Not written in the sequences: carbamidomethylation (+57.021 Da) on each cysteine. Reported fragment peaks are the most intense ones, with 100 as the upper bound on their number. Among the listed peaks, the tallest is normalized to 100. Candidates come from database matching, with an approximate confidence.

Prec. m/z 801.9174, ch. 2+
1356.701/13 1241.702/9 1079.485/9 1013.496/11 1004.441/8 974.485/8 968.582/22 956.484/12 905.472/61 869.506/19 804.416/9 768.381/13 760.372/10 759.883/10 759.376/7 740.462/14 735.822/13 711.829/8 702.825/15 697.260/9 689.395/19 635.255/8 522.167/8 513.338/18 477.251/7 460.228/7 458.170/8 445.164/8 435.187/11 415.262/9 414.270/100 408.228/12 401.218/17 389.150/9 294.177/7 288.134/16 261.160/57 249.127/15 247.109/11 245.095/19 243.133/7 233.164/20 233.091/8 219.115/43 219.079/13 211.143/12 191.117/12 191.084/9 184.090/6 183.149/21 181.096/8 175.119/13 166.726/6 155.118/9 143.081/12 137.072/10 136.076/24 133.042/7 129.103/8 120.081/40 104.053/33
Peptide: M(+15.99)VDCLVEGGIVPGIK
Conf.: 0.99
Elemental formula: C69H119N17O22S2
Bonds covered: 8 of 14
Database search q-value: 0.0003
Measured neutral mass: 1601.820 Da
Order taken from the database: M1-V2, G8-I10, P12-K15
Peak labels: 414.270: y4, 513.338: y5, 740.462: y8, 869.506: y9, 968.582: y10, 1241.702: y12, 1356.701: y13, 247.109: b2, 522.167: b4, 635.255: b5, 129.103: y1-H2O, 458.170: b4-CH4SO, 219.115: a2, 389.150: int. DCL, 104.053: Imm-M, 133.042: Imm-C(cam)

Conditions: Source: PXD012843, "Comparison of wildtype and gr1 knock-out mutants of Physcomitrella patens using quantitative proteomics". The biological source of the sample is Physcomitrium patens. Sample details: material: protonema; treatment: high light; time: 1 h; mixed genotypes: wild type background (plastid roGFP2 sensor line) and gr1 knockout. The protease used was trypsin. MS/MS on Q Exactive, fragmentation by HCD.